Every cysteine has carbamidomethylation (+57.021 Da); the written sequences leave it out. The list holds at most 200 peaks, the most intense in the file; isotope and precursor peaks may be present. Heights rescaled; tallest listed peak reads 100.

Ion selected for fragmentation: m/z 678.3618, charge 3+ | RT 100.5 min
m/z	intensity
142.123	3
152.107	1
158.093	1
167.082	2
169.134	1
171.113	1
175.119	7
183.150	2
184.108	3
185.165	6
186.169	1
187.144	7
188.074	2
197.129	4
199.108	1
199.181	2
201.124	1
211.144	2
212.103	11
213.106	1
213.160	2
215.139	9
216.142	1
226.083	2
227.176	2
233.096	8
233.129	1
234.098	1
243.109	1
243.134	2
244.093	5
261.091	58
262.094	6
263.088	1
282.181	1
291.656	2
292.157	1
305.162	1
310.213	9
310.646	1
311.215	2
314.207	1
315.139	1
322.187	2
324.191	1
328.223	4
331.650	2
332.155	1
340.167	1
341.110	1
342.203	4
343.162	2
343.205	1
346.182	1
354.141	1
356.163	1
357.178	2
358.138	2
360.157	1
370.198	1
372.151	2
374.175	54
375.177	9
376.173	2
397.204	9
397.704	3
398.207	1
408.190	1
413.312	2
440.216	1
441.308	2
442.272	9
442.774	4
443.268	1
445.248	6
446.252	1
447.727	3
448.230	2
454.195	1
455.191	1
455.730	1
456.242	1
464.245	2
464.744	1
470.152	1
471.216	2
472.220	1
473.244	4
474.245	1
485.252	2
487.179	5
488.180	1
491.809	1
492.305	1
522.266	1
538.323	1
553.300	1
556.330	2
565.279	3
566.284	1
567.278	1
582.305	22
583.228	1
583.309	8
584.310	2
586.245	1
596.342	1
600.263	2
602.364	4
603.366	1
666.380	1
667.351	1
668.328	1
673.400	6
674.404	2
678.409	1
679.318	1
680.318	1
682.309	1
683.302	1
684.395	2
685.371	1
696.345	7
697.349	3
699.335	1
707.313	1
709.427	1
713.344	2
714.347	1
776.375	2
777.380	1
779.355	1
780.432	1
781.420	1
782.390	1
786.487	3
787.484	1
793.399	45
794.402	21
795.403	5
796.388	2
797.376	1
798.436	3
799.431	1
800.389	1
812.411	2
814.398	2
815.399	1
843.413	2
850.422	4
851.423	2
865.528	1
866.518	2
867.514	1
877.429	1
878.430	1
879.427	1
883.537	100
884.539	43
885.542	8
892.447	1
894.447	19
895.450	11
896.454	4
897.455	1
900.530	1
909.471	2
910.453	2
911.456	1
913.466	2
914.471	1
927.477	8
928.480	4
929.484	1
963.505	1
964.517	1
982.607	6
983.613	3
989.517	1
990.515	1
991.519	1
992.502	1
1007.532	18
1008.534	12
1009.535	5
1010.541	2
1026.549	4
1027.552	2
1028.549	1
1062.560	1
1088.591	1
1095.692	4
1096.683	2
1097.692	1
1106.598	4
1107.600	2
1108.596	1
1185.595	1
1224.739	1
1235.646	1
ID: LTLLDQNEVITPNPYFR, almost certain
Formula: C93H145N23O28
Mass error: +0.3 ppm
Share of listed intensity explained: 41%
Organism: Paracoccus denitrificans
Precursor neutral mass: 2032.064 Da
Stretches of unproven order: L1-T2
Peak identities:
- y1-NH3, 158.093
- y1, 175.119
- a2, 187.144
- b2-H2O, 197.129
- b2, 215.139
- b2 isotope, 216.142
- y4++, 291.656
- y4++ isotope, 292.157
- y2-NH3, 305.162
- b3-H2O, 310.213
- b3-H2O isotope, 311.215
- VIT internal, 314.207
- y2, 322.187
- b3, 328.223
- y5-NH3++, 340.167
- LLD internal, 342.203
- NEV internal, 343.162
- LLD internal isotope, 343.205
- QNE-H2O internal, 354.141
- LDQ internal, 357.178
- DQN internal, 358.138
- QNE internal, 372.151
- y6++, 397.204
- y6++ isotope, 397.704
- y6++ 2nd isotope, 398.207
- PYF internal, 408.190
- a4, 413.312
- b4, 441.308
- y7++, 447.727
- y7++ isotope, 448.230
- PNPY internal, 472.220
- y3, 485.252
- DQNE internal, 487.179
- DQNE internal isotope, 488.180
- b5-H2O, 538.323
- b5, 556.330
- y4-NH3, 565.279
- y4-NH3 isotope, 566.284
- y4, 582.305
- y4 isotope, 583.309
- y4 2nd isotope, 584.310
- b6-H2O, 666.380
- b6, 684.395
- y5, 696.345
- y5 isotope, 697.349
- y6-NH3, 776.375
- y6-NH3 isotope, 777.380
- b7-H2O, 780.432
- y6, 793.399
- y6 isotope, 794.402
- y6 2nd isotope, 795.403
- b7, 798.436
- y7-NH3, 877.429
- y7-NH3 isotope, 878.430
- y7-NH3 2nd isotope, 879.427
- y7, 894.447
- y7 isotope, 895.450
- y7 2nd isotope, 896.454
- y7 3rd isotope, 897.455
- b8-H2O, 909.471
- b8-NH3, 910.453
- b8-NH3 isotope, 911.456
- b8, 927.477
- b8 isotope, 928.480
- b8 2nd isotope, 929.484
- y8-H2O, 989.517
- y8-H2O isotope, 990.515
- y8-H2O 2nd isotope, 991.519
- y8, 1007.532
- y8 isotope, 1008.534
- y8 2nd isotope, 1009.535
- y8 3rd isotope, 1010.541
- b9, 1026.549
- b9 isotope, 1027.552
- b9 2nd isotope, 1028.549
- y9-H2O, 1088.591
- y9, 1106.598
- y9 isotope, 1107.600
- y9 2nd isotope, 1108.596
- y10, 1235.646

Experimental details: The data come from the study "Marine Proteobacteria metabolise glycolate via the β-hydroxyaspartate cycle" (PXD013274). The sample is from Paracoccus denitrificans PD1222. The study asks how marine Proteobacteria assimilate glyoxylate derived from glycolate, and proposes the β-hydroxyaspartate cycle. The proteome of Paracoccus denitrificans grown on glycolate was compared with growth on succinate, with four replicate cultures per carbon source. For digestion, trypsin was used. Measurements were performed with Q Exactive as the instrument.